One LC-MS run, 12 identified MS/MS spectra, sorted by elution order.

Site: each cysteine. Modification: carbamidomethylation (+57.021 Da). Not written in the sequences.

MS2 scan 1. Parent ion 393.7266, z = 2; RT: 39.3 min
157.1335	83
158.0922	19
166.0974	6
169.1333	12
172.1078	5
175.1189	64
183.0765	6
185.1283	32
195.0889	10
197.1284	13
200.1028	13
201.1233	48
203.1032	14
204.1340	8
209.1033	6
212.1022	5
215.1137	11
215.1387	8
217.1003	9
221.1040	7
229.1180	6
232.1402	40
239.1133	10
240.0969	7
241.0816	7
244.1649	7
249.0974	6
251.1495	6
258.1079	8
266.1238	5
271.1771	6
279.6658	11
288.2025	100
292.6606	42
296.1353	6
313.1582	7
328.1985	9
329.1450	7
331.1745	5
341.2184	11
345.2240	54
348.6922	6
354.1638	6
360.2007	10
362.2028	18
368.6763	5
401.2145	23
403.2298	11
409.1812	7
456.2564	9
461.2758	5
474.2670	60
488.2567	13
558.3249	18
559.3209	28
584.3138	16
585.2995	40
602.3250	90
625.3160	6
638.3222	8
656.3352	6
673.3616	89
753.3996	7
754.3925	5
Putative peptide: LAQELGR
Confidence: 99%
Elemental formula: C33H59N11O11 | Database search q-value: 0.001 | Protein's organism: Ruegeria pomeroyi
Ions assigned:
157.1335	a2
158.0922	y1-NH3
172.1078	internal AQ-CO
175.1189	y1
185.1283	b2
200.1028	internal AQ
215.1137	y2-NH3
232.1402	y2
240.0969	internal QE-H2O
258.1079	internal QE
292.6606	y5-H2O++
328.1985	y3-NH3
329.1450	internal AQE
345.2240	y3
456.2564	y4-H2O
474.2670	y4
584.3138	y5-H2O
585.2995	y5-NH3
602.3250	y5
656.3352	y6-NH3
673.3616	y6

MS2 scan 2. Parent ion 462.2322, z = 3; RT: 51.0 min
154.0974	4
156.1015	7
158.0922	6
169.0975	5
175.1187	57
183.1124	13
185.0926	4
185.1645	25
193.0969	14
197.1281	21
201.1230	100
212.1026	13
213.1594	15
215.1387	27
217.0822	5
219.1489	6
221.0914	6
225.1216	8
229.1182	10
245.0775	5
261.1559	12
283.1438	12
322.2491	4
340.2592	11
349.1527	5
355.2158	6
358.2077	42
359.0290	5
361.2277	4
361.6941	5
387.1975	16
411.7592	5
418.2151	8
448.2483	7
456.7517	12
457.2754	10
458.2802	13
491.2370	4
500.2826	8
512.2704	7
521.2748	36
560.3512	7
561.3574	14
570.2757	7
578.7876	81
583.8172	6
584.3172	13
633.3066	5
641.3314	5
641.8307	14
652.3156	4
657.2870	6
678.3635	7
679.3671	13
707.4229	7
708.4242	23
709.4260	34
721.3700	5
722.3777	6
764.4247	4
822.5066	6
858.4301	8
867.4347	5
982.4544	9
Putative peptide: DLDEQQRLPDR
Confidence: 99%
Elemental formula: C56H93N19O22 | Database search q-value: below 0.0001 | Protein's organism: Ruegeria pomeroyi
Ions assigned:
158.0922	y1-NH3
175.1187	y1
201.1230	a2
217.0822	internal DE-CO
229.1182	b2
245.0775	internal DE
387.1975	y3
456.7517	y7++
491.2370	b8-NH3++
500.2826	y4
512.2704	y8-H2O++
521.2748	y8++
570.2757	y9-NH3++
578.7876	y9++

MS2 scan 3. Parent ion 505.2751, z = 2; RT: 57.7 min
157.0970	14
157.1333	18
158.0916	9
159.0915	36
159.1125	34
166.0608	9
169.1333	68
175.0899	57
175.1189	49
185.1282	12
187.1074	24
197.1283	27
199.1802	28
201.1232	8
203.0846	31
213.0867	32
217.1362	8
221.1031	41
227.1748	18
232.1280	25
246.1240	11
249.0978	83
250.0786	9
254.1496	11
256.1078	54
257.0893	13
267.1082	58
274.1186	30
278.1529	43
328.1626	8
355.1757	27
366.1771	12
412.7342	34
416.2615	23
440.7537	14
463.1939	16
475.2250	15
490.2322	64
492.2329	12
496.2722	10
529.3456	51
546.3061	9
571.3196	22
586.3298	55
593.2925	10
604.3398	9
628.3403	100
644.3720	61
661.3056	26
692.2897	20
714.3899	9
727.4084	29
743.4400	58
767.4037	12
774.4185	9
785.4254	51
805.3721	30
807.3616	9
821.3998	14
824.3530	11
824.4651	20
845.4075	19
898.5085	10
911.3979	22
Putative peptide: EHVDLGAIR
Confidence: 99%
Elemental formula: C43H72N14O14 | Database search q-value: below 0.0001 | Protein's organism: Ruegeria pomeroyi
Ions assigned:
158.0916	y1-NH3
175.1189	y1
249.0978	b2-H2O
267.1082	b2
366.1771	b3
416.2615	y4
440.7537	y8++
463.1939	b4-H2O
496.2722	precursor-H2O++
529.3456	y5
644.3720	y6
743.4400	y7
Probably co-isolated: LAPVGPGIER [z=2] - b2 185.1282, y5 571.3196, y6 628.3403, y7 727.4084, y8 824.4651

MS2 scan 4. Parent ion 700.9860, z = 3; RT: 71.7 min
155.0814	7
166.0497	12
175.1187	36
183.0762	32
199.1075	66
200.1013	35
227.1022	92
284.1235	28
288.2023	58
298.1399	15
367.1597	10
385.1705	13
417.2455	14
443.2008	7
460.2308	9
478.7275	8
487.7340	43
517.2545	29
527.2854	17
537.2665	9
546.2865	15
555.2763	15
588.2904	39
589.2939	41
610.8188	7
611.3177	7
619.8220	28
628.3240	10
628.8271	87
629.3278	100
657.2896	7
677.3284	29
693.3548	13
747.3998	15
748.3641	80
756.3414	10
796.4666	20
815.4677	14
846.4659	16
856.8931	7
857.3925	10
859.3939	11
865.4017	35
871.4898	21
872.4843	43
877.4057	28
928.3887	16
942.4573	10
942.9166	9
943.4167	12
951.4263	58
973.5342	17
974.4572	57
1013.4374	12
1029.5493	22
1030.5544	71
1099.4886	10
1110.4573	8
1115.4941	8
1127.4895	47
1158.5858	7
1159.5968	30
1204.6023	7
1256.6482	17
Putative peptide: AQGDERPMAGNPEAMEELR
Confidence: 99%
Elemental formula: C84H137N27O32S2 | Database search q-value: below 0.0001 | Protein's organism: Ruegeria pomeroyi
Ions assigned:
175.1187	y1
183.0762	b2-NH3
200.1013	b2
288.2023	y2
298.1399	internal PEA
417.2455	y3
443.2008	b8++
478.7275	y8-H2O++
487.7340	y8++
546.2865	y4
657.2896	b6
677.3284	y5
748.3641	y6
856.8931	y15-NH3++
857.3925	y15-NH3++ isotope
859.3939	y7-H2O
865.4017	y15++
877.4057	y7
942.9166	y17-NH3++
943.4167	y17-NH3++ isotope
951.4263	y17++
974.4572	y8
1013.4374	b10
1099.4886	a11
1110.4573	b11-NH3
1127.4895	b11

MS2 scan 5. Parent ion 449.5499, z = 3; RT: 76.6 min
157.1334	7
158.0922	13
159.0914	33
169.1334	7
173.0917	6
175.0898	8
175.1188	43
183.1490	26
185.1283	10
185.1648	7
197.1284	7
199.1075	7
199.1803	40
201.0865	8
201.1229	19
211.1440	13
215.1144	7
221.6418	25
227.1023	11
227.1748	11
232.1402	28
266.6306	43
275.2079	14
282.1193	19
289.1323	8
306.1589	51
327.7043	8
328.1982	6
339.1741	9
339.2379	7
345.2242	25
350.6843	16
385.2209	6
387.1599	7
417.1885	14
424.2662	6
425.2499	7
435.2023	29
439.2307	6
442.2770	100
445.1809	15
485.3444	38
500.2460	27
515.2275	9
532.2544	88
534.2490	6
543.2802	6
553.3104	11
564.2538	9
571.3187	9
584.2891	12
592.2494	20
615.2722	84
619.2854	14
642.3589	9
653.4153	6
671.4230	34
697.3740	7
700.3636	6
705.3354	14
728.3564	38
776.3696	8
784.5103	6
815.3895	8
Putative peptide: DLRDDLSPEMR
Confidence: 99%
Elemental formula: C54H91N17O21S | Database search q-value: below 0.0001 | Protein's organism: Ruegeria pomeroyi
Ions assigned:
158.0922	y1-NH3
175.1188	y1
199.1075	internal PE-CO
201.1229	a2
227.1023	internal PE
266.6306	y4++
289.1323	y2-NH3
306.1589	y2
385.2209	b3
387.1599	internal RDD
417.1885	y3-H2O
435.2023	y3
500.2460	b4
515.2275	y4-NH3
532.2544	y4
615.2722	b5
619.2854	y5
700.3636	a6
728.3564	b6
815.3895	b7
Probably co-isolated: SGHYFLAEPIGR [z=3] - y2 232.1402, b3 282.1193, y3 345.2242, y4 442.2770, b4 445.1809, y5 571.3187, b5 592.2494, y6 642.3589, b6 705.3354, b7 776.3696

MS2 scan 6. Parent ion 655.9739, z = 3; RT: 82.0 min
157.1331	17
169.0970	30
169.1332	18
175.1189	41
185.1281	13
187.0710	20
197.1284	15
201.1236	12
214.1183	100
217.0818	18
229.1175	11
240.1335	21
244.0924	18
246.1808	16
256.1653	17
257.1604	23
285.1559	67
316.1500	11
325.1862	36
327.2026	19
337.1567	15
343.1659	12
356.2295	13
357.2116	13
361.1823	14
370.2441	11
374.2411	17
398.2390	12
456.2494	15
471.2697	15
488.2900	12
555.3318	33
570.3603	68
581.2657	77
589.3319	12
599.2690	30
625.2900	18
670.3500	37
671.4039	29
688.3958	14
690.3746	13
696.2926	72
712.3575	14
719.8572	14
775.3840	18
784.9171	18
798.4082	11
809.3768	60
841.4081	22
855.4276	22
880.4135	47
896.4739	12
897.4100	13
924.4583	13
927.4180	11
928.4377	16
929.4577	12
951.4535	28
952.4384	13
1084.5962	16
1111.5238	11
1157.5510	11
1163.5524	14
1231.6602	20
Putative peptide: ARDLVDQGCAALDGYGER
Confidence: 99%
Elemental formula: C80H128N26O30S | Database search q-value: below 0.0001 | Protein's organism: Ruegeria pomeroyi
Ions assigned:
175.1189	y1
256.1653	internal AAL
361.1823	y3
456.2494	b4
581.2657	y5
670.3500	b6
696.2926	y6
798.4082	b7
809.3768	y7
855.4276	b8
880.4135	y8
951.4535	y9
Probably co-isolated: AAAAIAAGHFDGQITPVQVK [z=3] - b3 214.1183, y2 246.1808, b4 285.1559, y3 374.2411, b5 398.2390, y5 570.3603, y6 671.4039, y10 1084.5962, y11 1231.6602

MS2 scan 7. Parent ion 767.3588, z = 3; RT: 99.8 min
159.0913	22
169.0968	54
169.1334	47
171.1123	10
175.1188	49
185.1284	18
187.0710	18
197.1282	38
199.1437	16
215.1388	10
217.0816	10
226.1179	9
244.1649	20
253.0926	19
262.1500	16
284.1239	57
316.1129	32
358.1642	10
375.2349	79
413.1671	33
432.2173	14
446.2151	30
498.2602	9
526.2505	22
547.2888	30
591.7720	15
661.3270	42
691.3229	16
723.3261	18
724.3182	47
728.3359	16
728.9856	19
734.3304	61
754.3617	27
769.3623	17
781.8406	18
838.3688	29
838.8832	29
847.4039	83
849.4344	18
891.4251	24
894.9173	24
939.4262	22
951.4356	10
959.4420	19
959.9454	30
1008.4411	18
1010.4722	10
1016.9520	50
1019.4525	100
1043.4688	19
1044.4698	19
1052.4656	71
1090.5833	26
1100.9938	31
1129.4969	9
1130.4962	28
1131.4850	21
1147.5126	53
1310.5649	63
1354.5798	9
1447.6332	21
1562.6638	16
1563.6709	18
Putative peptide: VPADELLDHYQGDWNGDLSR
Confidence: 99%
Elemental formula: C100H146N28O35 | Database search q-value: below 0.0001 | Protein's organism: Ruegeria pomeroyi
Ions assigned:
159.0913	imm. W
169.0968	internal PA
169.1334	a2
175.1188	y1
187.0710	internal AD
197.1282	b2
253.0926	internal DH
262.1500	y2
284.1239	internal PAD
316.1129	internal ADE
375.2349	y3
413.1671	internal PADE
526.2505	internal PADEL
547.2888	y5
661.3270	y6
724.3182	y12++
734.3304	y19+++
781.8406	y13++
838.3688	y14++
847.4039	y7
894.9173	y15++
959.4420	y16++
959.9454	y16++ isotope
1008.4411	y17-NH3++
1016.9520	y17++
1019.4525	y9
1043.4688	y18-H2O++
1052.4656	y18++
1100.9938	y19++
1129.4969	y10-H2O
1130.4962	y10-NH3
1147.5126	y10
1310.5649	y11
1447.6332	y12
1562.6638	y13
1563.6709	y13 isotope

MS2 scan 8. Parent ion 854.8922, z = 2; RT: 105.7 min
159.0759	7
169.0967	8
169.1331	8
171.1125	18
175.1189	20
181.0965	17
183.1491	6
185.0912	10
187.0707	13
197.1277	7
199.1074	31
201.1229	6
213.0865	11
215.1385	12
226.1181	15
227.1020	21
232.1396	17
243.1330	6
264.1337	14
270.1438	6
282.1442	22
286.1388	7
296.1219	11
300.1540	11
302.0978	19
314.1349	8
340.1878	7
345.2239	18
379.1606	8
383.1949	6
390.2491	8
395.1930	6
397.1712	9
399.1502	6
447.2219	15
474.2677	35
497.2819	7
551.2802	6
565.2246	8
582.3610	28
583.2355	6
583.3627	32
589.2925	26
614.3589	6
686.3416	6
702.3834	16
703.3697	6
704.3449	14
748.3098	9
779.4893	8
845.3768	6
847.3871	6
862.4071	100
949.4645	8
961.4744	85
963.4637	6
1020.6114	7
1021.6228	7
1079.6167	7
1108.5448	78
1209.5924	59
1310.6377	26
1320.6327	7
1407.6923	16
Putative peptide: ADDPTTFVCLDELGR
Confidence: 99%
Elemental formula: C72H113N19O27S | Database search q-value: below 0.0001 | Protein's organism: Ruegeria pomeroyi
Ions assigned:
159.0759	a2
171.1125	internal LG
175.1189	y1
181.0965	internal PT-H2O
185.0912	internal DP-CO
187.0707	b2
199.1074	internal PT
213.0865	internal DP
215.1385	internal EL-CO
232.1396	y2
243.1330	internal EL
282.1442	internal PTT-H2O
296.1219	internal DPT-H2O
300.1540	internal PTT
302.0978	b3
314.1349	internal DPT
345.2239	y3
399.1502	b4
447.2219	internal PTTF
474.2677	y4
583.2355	b6-H2O
589.2925	y5
702.3834	y6
704.3449	y12++
748.3098	b7
845.3768	y7-NH3
847.3871	b8
862.4071	y7
961.4744	y8
1108.5448	y9
1209.5924	y10
1310.6377	y11
1407.6923	y12

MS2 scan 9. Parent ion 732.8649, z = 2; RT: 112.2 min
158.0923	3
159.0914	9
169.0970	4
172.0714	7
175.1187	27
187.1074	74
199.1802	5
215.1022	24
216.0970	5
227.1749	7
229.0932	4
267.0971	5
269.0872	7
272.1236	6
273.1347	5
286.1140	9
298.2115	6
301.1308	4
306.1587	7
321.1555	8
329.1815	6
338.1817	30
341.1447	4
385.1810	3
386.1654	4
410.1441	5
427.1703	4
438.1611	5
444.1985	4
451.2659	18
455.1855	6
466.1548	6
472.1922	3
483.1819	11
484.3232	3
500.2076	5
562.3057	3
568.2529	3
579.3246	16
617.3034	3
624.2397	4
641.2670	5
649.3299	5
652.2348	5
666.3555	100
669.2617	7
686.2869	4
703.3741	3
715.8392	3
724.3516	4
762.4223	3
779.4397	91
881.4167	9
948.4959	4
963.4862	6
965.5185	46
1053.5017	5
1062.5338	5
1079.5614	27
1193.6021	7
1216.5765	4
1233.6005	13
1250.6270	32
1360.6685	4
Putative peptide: DVGNNWLSQIYR
Confidence: 99%
Elemental formula: C65H97N19O20 | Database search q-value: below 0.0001 | Protein's organism: Ruegeria pomeroyi
Ions assigned:
158.0923	y1-NH3
159.0914	imm. W
172.0714	internal GN
175.1187	y1
187.1074	a2
215.1022	b2
216.0970	internal SQ
229.0932	internal NN
272.1236	b3
273.1347	internal NW-CO
286.1140	internal GNN
301.1308	internal NW
321.1555	y2-NH3
329.1815	internal LSQ
338.1817	y2
385.1810	internal VGNN
386.1654	b4
451.2659	y3
472.1922	internal GNNW
483.1819	b5-NH3
500.2076	b5
579.3246	y4
617.3034	y10-NH3++
649.3299	y5-NH3
666.3555	y5
669.2617	b6-NH3
686.2869	b6
724.3516	precursor-NH3++
779.4397	y6
948.4959	y7-NH3
965.5185	y7
1062.5338	y8-NH3
1079.5614	y8
1193.6021	y9
1233.6005	y10-NH3
1250.6270	y10

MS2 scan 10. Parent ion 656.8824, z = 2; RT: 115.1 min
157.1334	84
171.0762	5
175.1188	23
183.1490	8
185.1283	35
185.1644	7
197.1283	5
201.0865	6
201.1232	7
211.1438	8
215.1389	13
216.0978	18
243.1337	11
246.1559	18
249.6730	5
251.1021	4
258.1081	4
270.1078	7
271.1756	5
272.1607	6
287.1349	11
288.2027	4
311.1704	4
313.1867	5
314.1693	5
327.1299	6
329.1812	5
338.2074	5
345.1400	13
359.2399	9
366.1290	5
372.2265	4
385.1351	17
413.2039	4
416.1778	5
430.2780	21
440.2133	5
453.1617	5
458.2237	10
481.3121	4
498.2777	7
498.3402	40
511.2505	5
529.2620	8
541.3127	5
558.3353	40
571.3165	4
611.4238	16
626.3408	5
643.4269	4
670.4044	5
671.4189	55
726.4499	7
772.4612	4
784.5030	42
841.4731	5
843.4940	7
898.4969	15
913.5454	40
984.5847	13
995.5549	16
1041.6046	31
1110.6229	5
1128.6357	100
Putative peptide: AISGAELLQAIAR
Confidence: 99%
Elemental formula: C57H101N17O18 | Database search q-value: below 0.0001 | Protein's organism: Ruegeria pomeroyi
Ions assigned:
157.1334	a2
175.1188	y1
185.1283	b2
201.0865	internal AE
201.1232	internal IS
216.0978	internal SGA
246.1559	y2
258.1081	internal GAE
272.1607	b3
311.1704	b4-H2O
313.1867	internal LQA
314.1693	internal AEL
329.1812	b4
345.1400	internal SGAE
359.2399	y3
430.2780	y4
511.2505	b6-H2O
529.2620	b6
541.3127	y5-NH3
558.3353	y5
671.4189	y6
784.5030	y7
913.5454	y8
984.5847	y9
1041.6046	y10
1110.6229	y11-H2O
1128.6357	y11
Probably co-isolated: ELLSSYDYPGDDIPIIR [z=3] - b2 243.1337, y2 288.2027, y4 498.3402, y5 611.4238, y6 726.4499, y7 841.4731, y8 898.4969, y9 995.5549

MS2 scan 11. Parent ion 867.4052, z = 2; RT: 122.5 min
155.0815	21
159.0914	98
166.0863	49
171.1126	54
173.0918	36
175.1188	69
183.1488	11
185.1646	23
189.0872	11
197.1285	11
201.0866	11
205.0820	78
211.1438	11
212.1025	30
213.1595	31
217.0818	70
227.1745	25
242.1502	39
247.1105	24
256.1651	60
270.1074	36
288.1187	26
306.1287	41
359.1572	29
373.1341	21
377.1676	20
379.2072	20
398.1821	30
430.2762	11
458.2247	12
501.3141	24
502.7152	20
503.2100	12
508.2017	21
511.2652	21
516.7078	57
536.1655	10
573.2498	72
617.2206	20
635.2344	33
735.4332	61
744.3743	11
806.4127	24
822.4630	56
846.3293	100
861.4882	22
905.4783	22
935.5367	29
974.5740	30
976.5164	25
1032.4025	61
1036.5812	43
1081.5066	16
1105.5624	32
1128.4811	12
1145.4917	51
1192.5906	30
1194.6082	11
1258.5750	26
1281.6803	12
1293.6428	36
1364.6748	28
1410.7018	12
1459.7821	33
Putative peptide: VM[Oxidation]GTDDPNWLLVATDA
Confidence: 99%
Elemental formula: C75H116N18O27S | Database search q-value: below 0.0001 | Protein's organism: Ruegeria pomeroyi
Ions assigned:
159.0914	imm. W
205.0820	y2
247.1105	b2
288.1187	y3-H2O
306.1287	y3
359.1572	y4-H2O
377.1676	y4
398.1821	internal PNW
458.2247	y5-H2O
511.2652	internal PNWL
617.2206	b6-H2O
635.2344	b6
846.3293	b8
1032.4025	b9
1145.4917	b10
1258.5750	b11
Probably co-isolated: AALLATSEAVQQIFDR [z=2] - y1 175.1188, b3 256.1651, y6 806.4127, y7 905.4783, y8 976.5164, y9 1105.5624, y10 1192.5906, y11 1293.6428, y12 1364.6748

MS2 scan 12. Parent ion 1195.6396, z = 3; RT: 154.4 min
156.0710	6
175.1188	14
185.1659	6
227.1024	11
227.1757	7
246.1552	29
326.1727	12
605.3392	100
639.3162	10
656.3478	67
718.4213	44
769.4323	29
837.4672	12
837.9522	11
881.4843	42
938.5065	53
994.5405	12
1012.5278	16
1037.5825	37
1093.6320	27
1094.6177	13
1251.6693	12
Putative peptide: IVGLGPGSEALVTPEVTAVLEEATDVVGYIPYVAR
Confidence: 90%
Elemental formula: C163H262N38O52 | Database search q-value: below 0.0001 | Protein's organism: Ruegeria pomeroyi
Ions assigned:
175.1188	y1
185.1659	a2
227.1024	internal PE
246.1552	y2
326.1727	internal PEV
605.3392	y5
718.4213	y6
938.5065	y8
1037.5825	y9
1093.6320	b12
1251.6693	y11

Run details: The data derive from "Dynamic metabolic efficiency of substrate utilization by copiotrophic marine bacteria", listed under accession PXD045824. Species listed for the study: Alteromonas macleodii and Ruegeria pomeroyi DSS-3. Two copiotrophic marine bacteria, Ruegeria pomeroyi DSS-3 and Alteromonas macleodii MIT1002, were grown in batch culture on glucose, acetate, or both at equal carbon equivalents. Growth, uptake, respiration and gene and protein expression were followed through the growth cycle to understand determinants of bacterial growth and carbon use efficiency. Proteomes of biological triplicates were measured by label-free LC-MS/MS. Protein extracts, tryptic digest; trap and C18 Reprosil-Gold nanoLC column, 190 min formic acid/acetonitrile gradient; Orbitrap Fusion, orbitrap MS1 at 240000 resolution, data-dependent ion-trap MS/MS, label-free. Digestion protease: trypsin. Recorded on Orbitrap Fusion.